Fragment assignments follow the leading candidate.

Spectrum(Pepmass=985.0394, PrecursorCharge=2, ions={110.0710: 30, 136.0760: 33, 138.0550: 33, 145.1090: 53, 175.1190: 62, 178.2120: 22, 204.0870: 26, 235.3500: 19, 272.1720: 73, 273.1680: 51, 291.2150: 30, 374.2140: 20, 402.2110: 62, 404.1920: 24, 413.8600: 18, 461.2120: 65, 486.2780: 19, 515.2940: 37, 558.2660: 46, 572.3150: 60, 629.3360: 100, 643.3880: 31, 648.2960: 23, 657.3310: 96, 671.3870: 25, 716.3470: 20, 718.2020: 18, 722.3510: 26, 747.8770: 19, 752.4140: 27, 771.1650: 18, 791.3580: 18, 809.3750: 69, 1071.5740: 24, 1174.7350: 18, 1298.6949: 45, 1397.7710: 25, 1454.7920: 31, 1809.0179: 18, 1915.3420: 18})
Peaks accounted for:
m/z 175.1190: y1
m/z 402.2110: b2
m/z 572.3150: b4
m/z 145.1090: tag ion
m/z 273.1680: b1
m/z 1298.6949: y11
m/z 515.2940: b3
m/z 136.0760: Y immonium
m/z 1454.7920: y13
m/z 643.3880: a5
m/z 110.0710: H immonium
m/z 752.4140: y6
m/z 671.3870: b5
m/z 1397.7710: y12
m/z 1071.5740: y9
m/z 374.2140: a2
Top candidate: (+144.10)-QELGVNLYGVQQHLAR (0.99)
PTMs: an iTRAQ 4-plex tag on the N-terminus
Formula: C84[13C]3H141N26[15N]O25
Calculated monoisotopic mass: 1968.0663 Da
Error: -1.0 ppm
Matched intensity: 42%
Bond coverage: 8 of 15
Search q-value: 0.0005
From protein: Coiled-coil domain-containing protein 40 (Ccdc40, Q8BI79)
Residues: 375-390
Precursor neutral mass: 1968.064 Da

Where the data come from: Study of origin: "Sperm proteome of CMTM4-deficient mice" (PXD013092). The sample derives from Mus musculus. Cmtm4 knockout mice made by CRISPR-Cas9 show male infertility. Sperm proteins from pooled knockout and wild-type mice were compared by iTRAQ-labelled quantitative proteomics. Sample details: material: sperm; itraq mix: Cmtm4 knockout and wild type. The sample was digested using trypsin. Spectrometer: Q Exactive.